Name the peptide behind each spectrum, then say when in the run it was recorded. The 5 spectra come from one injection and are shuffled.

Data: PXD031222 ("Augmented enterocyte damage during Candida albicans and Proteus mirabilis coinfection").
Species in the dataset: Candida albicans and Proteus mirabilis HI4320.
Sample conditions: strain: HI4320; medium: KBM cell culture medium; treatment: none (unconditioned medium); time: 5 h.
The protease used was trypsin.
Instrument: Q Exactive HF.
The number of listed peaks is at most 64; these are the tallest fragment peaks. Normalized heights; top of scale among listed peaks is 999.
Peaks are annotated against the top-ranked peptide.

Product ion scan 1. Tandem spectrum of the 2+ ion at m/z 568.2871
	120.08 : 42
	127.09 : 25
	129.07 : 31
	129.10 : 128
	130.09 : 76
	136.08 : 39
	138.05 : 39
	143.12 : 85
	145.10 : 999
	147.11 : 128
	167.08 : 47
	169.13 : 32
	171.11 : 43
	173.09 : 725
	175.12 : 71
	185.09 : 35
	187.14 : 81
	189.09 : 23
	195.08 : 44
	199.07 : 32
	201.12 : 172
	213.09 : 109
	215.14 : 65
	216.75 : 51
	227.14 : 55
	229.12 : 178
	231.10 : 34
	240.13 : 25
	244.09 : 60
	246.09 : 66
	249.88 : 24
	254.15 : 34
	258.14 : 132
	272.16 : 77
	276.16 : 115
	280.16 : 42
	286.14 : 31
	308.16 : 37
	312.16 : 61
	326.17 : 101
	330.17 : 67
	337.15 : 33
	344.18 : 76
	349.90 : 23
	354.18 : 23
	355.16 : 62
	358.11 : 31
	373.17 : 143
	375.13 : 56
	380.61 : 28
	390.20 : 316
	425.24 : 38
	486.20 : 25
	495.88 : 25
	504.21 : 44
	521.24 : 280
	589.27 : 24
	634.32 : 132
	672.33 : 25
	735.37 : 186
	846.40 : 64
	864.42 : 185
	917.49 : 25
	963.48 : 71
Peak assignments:
a2: 145.10
b2: 173.09
y3: 390.20
y4: 521.24
y6: 735.37
y7: 864.42
int. VE: 229.12
int. VE-28: 201.12
y3-17: 373.17
y2-18: 258.14
y5: 634.32
y1-18: 129.10
y1: 147.11
y2: 276.16
int. ET-18: 213.09
int. ETL-18: 326.17
int. AV-28: 143.12
int. TL-28: 187.14
b3: 272.16
int. ETL: 344.18
y1-17: 130.09
y8: 963.48
int. VET: 330.17
int. MN: 246.09
int. TL: 215.14
y7-18: 846.40
int. VET-18: 312.16
int. NE: 244.09
int. MNE: 375.13
y4-17: 504.21
int. AV: 171.11
int. ET: 231.10
b3-18: 254.15
Best match: TAVETLMNEK
Confidence in the match: confident
Recorded at 42.4 min

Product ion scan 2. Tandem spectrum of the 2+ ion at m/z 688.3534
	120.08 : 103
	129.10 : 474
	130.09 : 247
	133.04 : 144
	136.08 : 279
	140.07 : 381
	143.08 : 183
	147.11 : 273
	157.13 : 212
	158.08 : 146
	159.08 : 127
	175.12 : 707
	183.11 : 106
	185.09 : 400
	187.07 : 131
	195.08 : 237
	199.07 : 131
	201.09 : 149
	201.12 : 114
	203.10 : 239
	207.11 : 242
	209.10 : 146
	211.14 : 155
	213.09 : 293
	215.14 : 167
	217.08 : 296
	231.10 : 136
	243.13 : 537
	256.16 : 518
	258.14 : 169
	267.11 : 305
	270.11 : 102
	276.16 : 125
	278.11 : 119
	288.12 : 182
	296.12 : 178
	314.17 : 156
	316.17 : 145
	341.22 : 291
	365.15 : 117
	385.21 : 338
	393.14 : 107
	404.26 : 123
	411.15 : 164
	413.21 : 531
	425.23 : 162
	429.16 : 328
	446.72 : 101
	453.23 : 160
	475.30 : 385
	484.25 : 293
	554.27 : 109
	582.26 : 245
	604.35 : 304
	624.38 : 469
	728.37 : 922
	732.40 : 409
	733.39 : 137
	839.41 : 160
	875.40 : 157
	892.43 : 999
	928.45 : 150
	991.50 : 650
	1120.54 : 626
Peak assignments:
y7: 892.43
y1: 175.12
y8: 991.50
y9: 1120.54
b3: 256.16
y6: 732.40
y4: 475.30
b4: 385.21
y5: 604.35
b2: 143.08
y7-17: 875.40
int. AIE: 314.17
C(cam) immonium: 133.04
y3: 404.26
y7^2+: 446.72
Best match: AAIEVC[+57.0215]QEATKR
Confidence in the match: confident
Apparently also in the isolation window: ETTDAEPFAHEK, 2+, precursor 687.81. Ions: y1 147.11, b2 231.10, y2 276.16, y3 413.21, y4 484.25, y6 728.37, y8 928.45
Recorded at 21.6 min

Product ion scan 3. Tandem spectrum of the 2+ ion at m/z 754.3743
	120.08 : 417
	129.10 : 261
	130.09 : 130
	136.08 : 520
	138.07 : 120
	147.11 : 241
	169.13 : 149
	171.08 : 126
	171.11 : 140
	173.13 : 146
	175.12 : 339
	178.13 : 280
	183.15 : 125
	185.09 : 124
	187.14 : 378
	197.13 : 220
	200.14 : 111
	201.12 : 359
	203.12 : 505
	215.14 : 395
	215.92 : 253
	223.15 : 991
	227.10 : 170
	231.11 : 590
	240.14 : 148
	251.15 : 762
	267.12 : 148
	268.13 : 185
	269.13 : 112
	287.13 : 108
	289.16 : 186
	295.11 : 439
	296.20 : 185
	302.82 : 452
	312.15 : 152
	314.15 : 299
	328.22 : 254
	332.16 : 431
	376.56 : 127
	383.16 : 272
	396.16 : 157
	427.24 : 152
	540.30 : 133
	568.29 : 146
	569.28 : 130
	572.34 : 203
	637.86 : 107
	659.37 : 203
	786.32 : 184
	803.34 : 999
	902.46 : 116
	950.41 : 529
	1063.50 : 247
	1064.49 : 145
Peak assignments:
y7: 803.34
b2: 231.11
y8: 950.41
a2: 203.12
b3: 332.16
F immonium: 120.08
y1: 175.12
b3-18: 314.15
int. TLL: 328.22
y9: 1063.50
y2: 289.16
y7-17: 786.32
b4-18: 427.24
Best match: MVTLLFPAC[+57.0215]GENR
Confidence in the match: confident
Recorded at 118.3 min

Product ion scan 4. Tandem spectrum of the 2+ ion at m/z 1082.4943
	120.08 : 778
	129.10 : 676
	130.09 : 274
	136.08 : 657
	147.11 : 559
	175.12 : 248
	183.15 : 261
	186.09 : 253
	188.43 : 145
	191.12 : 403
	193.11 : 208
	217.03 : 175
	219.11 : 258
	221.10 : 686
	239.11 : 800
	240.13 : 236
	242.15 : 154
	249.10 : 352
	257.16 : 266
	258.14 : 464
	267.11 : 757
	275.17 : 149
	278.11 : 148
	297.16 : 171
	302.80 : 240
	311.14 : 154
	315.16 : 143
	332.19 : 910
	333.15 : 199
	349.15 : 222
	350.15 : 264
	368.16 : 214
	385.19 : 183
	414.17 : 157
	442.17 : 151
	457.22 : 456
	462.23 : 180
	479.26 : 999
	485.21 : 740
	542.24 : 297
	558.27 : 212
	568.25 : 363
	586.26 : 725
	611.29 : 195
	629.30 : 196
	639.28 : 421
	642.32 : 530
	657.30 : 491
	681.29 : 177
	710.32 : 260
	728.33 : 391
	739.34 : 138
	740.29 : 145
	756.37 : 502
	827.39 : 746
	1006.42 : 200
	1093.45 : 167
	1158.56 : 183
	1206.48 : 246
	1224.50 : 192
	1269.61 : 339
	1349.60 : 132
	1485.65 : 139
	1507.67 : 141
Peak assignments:
y4: 479.26
y3: 332.19
int. HT: 239.11
F immonium: 120.08
int. EH: 267.11
y7: 827.39
b4: 485.21
b5: 586.26
int. HT-18: 221.10
y1-18: 129.10
Y immonium: 136.08
y1: 147.11
y5: 642.32
y6: 756.37
b6: 657.30
y2-17: 258.14
a4: 457.22
a2: 191.12
b7: 728.33
b5-18: 568.25
int. EH-18: 249.10
y1-17: 130.09
y2-18: 257.16
int. EHT-18: 350.15
b7-18: 710.32
b2: 219.11
int. AN: 186.09
b11-18: 1206.48
int. ANY: 349.15
int. EHT: 368.16
a5: 558.27
b9: 1006.42
int. FGQ: 333.15
a6: 629.30
b11: 1224.50
y10: 1158.56
y4-17: 462.23
b10: 1093.45
y2: 275.17
int. NY: 278.11
y3-17: 315.16
y13: 1507.67
y6-17: 739.34
Best match: AFEHTAAYDSMIANYFGQK
Confidence in the match: confident
Recorded at 137.9 min

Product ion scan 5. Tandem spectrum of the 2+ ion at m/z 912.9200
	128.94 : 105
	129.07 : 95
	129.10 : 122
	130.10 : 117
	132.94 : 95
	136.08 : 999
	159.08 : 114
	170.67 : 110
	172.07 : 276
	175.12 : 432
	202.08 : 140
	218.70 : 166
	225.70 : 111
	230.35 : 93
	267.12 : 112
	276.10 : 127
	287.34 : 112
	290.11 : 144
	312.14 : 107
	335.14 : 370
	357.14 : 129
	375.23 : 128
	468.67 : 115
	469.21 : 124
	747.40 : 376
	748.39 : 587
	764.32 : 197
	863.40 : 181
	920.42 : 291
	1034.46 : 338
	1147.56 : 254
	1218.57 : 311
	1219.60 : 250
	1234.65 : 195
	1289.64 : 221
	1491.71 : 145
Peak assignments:
Y immonium: 136.08
y6: 748.39
y1: 175.12
b3: 335.14
y9: 1034.46
y11: 1218.57
y8: 920.42
b2: 172.07
y10: 1147.56
y12: 1289.64
y7: 863.40
int. NS: 202.08
y3: 375.23
int. SA: 159.08
Best match: NGYNSAALNGDMNQSLR
Confidence in the match: confident
Recorded at 57.2 min